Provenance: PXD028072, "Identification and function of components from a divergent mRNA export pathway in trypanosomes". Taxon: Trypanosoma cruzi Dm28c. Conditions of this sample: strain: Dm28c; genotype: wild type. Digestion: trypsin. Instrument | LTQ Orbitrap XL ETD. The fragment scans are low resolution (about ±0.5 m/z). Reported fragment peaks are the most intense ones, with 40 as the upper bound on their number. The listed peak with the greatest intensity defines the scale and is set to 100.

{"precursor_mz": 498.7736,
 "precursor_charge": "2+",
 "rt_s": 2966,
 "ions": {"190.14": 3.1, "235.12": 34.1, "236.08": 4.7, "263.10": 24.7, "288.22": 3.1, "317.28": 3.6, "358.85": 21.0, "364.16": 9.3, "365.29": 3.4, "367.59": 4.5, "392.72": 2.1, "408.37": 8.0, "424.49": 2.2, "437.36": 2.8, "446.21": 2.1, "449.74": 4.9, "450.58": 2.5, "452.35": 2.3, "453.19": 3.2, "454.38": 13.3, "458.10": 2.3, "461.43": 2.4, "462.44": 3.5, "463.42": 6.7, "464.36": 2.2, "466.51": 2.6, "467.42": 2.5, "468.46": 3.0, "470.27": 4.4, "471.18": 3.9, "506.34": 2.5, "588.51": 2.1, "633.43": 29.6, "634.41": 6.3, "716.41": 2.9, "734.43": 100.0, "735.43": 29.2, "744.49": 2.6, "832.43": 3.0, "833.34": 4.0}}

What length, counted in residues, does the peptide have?
A total of 8 residues.

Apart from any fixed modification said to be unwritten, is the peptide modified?
No, none.

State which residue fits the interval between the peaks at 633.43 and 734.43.
Gap of 101.00 observed, consistent with residue mass 101.05 for threonine (T).

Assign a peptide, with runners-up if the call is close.
YVTPELFK
Posterior probability: 0.99

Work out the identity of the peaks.
633.43 [y_5], 317.28 [y_5++], 734.43 [y_6], 263.10 [b_2], 364.16 [b_3], 716.41 [y_6-H2O], 358.85 [y_6-H2O++], 832.43 [b_7-H2O], 235.12 [a_2], 634.41 [y_5 iso1], 735.43 [y_6 iso1]

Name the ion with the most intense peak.
At m/z 734.43: y_6, corresponding to the last 6 residues (TPELFK), charge 1+.